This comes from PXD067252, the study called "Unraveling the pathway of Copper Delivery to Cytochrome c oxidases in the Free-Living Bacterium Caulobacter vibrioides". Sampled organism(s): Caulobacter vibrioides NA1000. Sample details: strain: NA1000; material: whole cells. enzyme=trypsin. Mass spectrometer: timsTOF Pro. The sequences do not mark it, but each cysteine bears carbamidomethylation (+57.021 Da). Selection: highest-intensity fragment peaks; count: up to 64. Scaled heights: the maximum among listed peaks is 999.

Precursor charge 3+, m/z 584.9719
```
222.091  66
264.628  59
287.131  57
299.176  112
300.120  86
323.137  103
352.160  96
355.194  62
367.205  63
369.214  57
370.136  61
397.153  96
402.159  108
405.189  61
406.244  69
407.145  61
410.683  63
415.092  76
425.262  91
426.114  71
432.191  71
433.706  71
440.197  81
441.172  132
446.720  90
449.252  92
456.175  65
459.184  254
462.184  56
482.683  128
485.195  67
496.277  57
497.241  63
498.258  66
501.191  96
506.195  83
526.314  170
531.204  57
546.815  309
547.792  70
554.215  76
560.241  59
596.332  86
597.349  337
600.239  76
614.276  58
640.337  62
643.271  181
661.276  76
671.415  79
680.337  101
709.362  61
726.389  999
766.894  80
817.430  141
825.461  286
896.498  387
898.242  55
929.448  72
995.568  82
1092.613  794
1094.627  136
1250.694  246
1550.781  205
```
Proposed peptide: TTGGADGTPVAVEATLHR
Certainty: very likely, 90%
Modified residues: none
Elemental formula: C73H121N23O27
Calculated monoisotopic mass: 1751.8802 Da
Precursor mass error: +7.8 ppm
Matched intensity: 58%
From protein: S-adenosylmethionine:tRNA ribosyltransferase-isomerase (queA, B8GVF3)
Organism: Caulobacter vibrioides
Order not fixed by the main ion series: G3-D6, L16-R18
Annotated peaks:
425.262	y3
526.314	y4
597.349	y5
299.176	y5^2
726.389	y6
825.461	y7
896.498	y8
995.568	y9
1092.613	y10
546.815	y10^2
1250.694	y12
1550.781	y16
560.241	b7
661.276	b8
709.362	y6-NH3
766.894	y16-H2O^2
817.430	y17-H2O^2
485.195	b6-H2O
643.271	b8-H2O
369.214	internal-TPVA
496.277	internal-PVAVE